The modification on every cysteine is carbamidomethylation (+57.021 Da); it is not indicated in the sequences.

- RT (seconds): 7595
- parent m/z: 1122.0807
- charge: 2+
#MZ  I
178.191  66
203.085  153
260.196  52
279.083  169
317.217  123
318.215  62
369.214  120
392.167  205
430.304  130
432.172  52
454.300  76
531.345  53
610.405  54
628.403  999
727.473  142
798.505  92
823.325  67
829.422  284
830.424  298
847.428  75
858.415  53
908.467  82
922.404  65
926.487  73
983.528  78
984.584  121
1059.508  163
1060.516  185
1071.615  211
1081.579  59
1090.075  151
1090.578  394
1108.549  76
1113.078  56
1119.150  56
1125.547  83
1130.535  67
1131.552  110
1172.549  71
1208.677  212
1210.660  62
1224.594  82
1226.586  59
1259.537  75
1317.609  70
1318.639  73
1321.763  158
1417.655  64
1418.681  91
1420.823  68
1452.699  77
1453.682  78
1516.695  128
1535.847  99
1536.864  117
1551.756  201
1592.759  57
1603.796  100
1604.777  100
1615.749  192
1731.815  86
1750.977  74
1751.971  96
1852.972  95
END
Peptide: MM(+15.99)ITSQDVLHSWAVPTLGLK (0.55); or M(+15.99)MITSQDVLHSWAVPTLGLK (0.45)
Protein's organism: Homo sapiens
Measured neutral mass: 2242.147 Da
Fragment matches for the leading candidate: y2 (260.196), b2 (279.083), y3 (317.217), internal AVPT (369.214), b3 (392.167), y4 (430.304), internal TSQD (432.172), y5 (531.345), y6 (628.403), y7 (727.473), y8 (798.505), b7 (823.325), b8 (922.404), y17(2+) (926.487), y9 (984.584), y10 (1071.615), precursor-CH4SO(2+) (1090.075), b10-CH4SO (1108.549), precursor-H2O(2+) (1113.078), b10 (1172.549), y11 (1208.677), y12 (1321.763), y13 (1420.823), b13-CH4SO (1452.699), b13 (1516.695), y14 (1535.847), y14 iso1 (1536.864), b14-CH4SO (1551.756), b14 (1615.749), y16 (1750.977), y16 iso1 (1751.971)

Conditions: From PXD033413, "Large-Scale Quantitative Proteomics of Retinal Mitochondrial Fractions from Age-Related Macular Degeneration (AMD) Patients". The sample is from Homo sapiens. Sample details: material: retinal pigment epithelium, organelle-enriched fraction; clinical group: early AMD (Minnesota Grading System stage 2). Protein cleavage by trypsin. The measurements were made on Orbitrap Fusion Lumos.